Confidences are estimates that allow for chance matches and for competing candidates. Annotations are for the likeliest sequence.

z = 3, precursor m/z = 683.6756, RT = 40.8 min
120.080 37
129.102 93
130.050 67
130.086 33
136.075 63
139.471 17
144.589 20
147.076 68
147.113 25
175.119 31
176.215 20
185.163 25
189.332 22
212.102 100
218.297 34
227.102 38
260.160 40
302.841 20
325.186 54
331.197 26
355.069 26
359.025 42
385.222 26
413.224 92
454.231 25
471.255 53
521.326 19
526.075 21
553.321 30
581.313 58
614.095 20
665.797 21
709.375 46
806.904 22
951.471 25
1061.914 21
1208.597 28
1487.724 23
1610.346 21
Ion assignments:
147.076 y1
260.160 y2
471.255 y4
413.224 b4
581.313 b6
709.375 b7
951.471 b9
130.050 y1-NH3
454.231 y4-NH3
553.321 a6
325.186 int. PNL
Peptide matches: {"RAANPAQNQAEGLAGEPNLQ": "strong"}
Precursor error: +0.7 ppm | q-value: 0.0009 | Protein: Uncharacterized protein (AFUA_1G16450, Q4WRF9) | Location: 32-51 | Cleavage: one end was not made by the enzyme

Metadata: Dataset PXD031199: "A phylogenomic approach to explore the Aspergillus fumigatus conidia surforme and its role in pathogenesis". Experimental condition: material: conidial surface peptides (trypsin shaving); medium: potato dextrose agar. Protease: trypsin. Measurements were performed with Q Exactive HF as the instrument.